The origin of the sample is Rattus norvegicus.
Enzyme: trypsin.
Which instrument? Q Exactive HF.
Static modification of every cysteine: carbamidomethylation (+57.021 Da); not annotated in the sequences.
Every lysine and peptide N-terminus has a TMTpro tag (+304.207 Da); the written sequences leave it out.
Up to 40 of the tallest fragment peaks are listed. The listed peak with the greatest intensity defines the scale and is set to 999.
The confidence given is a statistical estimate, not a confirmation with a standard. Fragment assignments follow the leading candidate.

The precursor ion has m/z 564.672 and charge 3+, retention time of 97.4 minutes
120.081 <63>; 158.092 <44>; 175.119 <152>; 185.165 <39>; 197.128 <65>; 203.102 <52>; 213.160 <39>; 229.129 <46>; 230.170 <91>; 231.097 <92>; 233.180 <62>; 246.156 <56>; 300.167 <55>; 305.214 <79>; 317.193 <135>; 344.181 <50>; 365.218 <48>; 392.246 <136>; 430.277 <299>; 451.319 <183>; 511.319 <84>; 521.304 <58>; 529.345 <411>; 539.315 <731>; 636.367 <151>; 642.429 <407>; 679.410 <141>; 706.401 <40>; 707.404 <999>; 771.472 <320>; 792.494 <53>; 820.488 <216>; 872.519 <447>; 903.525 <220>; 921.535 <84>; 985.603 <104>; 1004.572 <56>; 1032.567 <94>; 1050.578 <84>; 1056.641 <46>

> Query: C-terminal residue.
Residue: arginine (R).

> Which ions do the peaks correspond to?
y1 at 175.119; y2 at 246.156; y3 at 317.193; y4 at 430.277; y5 at 529.345; y6 at 642.429; y7 at 771.472; y8 at 872.519; y9 at 985.603; y10 at 1056.641; b1 at 392.246; b2 at 539.315; b3 at 636.367; b4 at 707.404; b5 at 820.488; b6 at 921.535; b7 at 1050.578; y1-NH3 at 158.092; y2-NH3 at 229.129; y3-NH3 at 300.167; b2-H2O at 521.304; b6-H2O at 903.525; b7-H2O at 1032.567; a2 at 511.319; a4 at 679.410; a5 at 792.494; int(LV-CO) at 185.165; int(TE-CO) at 203.102; int(LV) at 213.160; int(TE) at 231.097; int(LTE) at 344.181; imm F at 120.081; intact tag at 305.214

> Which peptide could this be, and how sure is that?
1) SFPALTELVLAAR - confident, 99%

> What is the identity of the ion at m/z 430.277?
The ion y4 gives the peak at m/z 430.277; it corresponds to the last 4 residues (LAAR), charge 1+.

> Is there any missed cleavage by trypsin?
Missed cleavages: none.